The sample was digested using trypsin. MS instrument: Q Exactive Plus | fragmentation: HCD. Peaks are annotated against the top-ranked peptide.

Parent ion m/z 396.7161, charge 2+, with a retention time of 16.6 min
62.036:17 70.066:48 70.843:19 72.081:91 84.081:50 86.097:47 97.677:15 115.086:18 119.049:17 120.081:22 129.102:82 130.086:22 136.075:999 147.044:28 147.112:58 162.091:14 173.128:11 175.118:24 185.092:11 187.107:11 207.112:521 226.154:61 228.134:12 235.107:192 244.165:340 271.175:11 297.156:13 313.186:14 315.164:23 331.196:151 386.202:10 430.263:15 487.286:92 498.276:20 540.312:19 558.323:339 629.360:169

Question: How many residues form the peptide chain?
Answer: Residues: 8.

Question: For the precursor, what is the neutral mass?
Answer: Mass (neutral) 791.418 Da, computed as (m/z − 1.00728) × 2.

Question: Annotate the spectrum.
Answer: 147.112: y1 +K, 244.165: y2 +P, 331.196: y3 +S, 430.263: y4 +V, 487.286: y5 +G, 558.323: y6 +A, 629.360: y7 +A, 235.107: b2 +YA, 129.102: y1-H2O, 130.086: y1-NH3, 226.154: y2-H2O, 313.186: y3-H2O, 540.312: y6-H2O, 207.112: a2, 185.092: int(SP), 187.107: int(VS), 228.134: int(AGV), 315.164: int(AGVS), 70.066: immonium P, 72.081: immonium V, 84.081: immonium K-NH3, 136.075: immonium Y

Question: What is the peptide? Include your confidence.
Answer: YAAGVSPK
Confidence: 99%